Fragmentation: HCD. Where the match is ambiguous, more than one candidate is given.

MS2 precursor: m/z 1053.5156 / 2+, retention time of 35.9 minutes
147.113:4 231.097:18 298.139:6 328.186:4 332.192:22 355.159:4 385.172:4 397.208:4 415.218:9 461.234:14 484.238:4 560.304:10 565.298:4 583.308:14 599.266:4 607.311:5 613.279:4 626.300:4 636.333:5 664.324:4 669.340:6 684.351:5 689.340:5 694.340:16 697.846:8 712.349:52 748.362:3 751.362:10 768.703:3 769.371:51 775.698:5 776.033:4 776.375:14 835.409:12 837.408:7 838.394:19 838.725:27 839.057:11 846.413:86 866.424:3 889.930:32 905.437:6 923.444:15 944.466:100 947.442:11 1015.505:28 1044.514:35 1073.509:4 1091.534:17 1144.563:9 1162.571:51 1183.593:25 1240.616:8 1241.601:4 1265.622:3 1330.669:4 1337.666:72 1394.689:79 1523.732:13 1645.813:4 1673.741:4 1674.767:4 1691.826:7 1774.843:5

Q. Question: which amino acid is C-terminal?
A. Lysine, i.e. K.

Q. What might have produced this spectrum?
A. {"VLDSPAEGPGPAAPASEVEGQK": 0.99}

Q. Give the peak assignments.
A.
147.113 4 y1
231.097 18 ?
298.139 6 internal PAE
328.186 4 b3
332.192 22 y3
355.159 4 internal PAEG
385.172 4 internal SPAE
397.208 4 b4-H2O
415.218 9 b4
461.234 14 y4
484.238 4 internal PASEV
560.304 10 y5
565.298 4 b6-H2O
583.308 14 b6
599.266 4 ?
607.311 5 ?
613.279 4 internal PASEVE
626.300 4 ?
636.333 5 ?
664.324 4 ?
669.340 6 y14^2
684.351 5 a7
689.340 5 y6
694.340 16 b7-H2O
697.846 8 y15^2
712.349 52 b7
748.362 3 ?
751.362 10 b8-H2O
768.703 3 ?
769.371 51 b8
775.698 5 ?
776.033 4 ?
776.375 14 y7
835.409 12 ?
837.408 7 y18-H2O^2
838.394 19 ?
838.725 27 ?
839.057 11 ?
846.413 86 y18^2
866.424 3 b9
889.930 32 y19^2
905.437 6 b10-H2O
923.444 15 b10
944.466 100 y9
947.442 11 y20^2
1015.505 28 y10
1044.514 35 prec-H2O^2
1073.509 4 ?
1091.534 17 b12
1144.563 9 b13-H2O
1162.571 51 b13
1183.593 25 y12
1240.616 8 y13
1241.601 4 ?
1265.622 3 ?
1330.669 4 b15
1337.666 72 y14
1394.689 79 y15
1523.732 13 y16
1645.813 4 b18
1673.741 4 ?
1674.767 4 ?
1691.826 7 y18
1774.843 5 b19